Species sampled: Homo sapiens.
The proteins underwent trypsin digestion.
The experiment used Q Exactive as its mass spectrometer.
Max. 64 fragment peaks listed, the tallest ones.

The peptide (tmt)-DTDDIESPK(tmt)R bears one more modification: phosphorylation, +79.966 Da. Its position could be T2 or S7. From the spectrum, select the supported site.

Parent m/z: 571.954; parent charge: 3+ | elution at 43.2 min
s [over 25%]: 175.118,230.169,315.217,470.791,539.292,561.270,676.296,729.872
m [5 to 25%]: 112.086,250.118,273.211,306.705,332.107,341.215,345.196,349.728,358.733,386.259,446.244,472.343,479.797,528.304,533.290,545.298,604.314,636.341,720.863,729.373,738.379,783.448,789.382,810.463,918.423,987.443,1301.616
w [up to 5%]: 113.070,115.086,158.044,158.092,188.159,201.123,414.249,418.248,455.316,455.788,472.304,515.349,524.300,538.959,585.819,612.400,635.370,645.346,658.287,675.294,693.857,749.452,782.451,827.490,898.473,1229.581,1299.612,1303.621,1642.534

Localized to S7: (tmt)-DTDDIES(ph)PK(tmt)R. ion(s): b(3) at 561.270, b(4) at 676.296 and b(5) at 789.382 | fits: S7 | does not fit: T2.

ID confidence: secure
Ions assigned:
| m/z | ion |
|---|---|
| 112.086 | R-NH3 immonium |
| 158.092 | y(1)-NH3 |
| 175.118 | y(1) |
| 230.169 | cleaved tag |
| 306.705 | y(3)-NH3++ |
| 315.217 | y(3)++ |
| 332.107 | internal-TDD |
| 345.196 | b(1) |
| 349.728 | y(4)-H3PO4++ |
| 414.249 | y(5)-H3PO4++ |
| 418.248 | a(2) |
| 446.244 | b(2) |
| 455.316 | internal-PK(tmt) |
| 470.791 | y(6)-H3PO4++ |
| 515.349 | y(2)-NH3 |
| 528.304 | y(7)-H3PO4++ |
| 539.292 | parent-H3PO4+++ |
| 561.270 | b(3) |
| 585.819 | y(8)-H3PO4++ |
| 612.400 | y(3)-NH3 |
| 636.341 | y(9)-H3PO4++ |
| 658.287 | b(4)-H2O |
| 676.296 | b(4) |
| 789.382 | b(5) |
| 827.490 | y(5)-H3PO4 |
| 918.423 | b(6) |
| 987.443 | b(7)-H3PO4 |